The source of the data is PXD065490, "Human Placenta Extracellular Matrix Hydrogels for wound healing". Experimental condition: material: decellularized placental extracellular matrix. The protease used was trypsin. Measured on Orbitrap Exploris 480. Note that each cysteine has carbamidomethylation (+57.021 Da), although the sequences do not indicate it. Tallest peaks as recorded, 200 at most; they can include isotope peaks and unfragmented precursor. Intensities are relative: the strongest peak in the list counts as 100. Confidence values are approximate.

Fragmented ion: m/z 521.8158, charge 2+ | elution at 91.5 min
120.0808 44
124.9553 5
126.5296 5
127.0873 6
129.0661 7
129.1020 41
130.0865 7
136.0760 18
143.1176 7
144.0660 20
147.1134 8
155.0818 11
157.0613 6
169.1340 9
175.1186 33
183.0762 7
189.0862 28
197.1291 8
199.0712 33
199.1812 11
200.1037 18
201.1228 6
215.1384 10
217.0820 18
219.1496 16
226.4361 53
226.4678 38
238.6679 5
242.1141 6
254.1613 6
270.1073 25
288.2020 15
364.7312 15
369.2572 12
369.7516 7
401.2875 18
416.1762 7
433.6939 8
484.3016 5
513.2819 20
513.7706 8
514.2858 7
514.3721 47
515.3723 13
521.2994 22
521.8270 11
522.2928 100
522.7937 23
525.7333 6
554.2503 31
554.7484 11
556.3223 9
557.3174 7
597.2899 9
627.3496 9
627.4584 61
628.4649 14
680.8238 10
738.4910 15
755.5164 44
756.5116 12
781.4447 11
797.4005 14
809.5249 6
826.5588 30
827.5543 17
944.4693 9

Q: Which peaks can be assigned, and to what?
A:
175.1186: y1
189.0862: a2
199.0712: b2-H2O
200.1037: int AQ
217.0820: b2
270.1073: b3-H2O
288.2020: y2
369.7516: y6-NH3(2+)
401.2875: y3
416.1762: b4
514.3721: y4
515.3723: y4 isotope
627.4584: y5
628.4649: y5 isotope
738.4910: y6-NH3
755.5164: y6
809.5249: y7-NH3
826.5588: y7

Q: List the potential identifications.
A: DTAQILLLR (secure)

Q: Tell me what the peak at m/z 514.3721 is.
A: For m/z 514.3721, the assignment is y4: the last 4 residues (LLLR), charge 1+.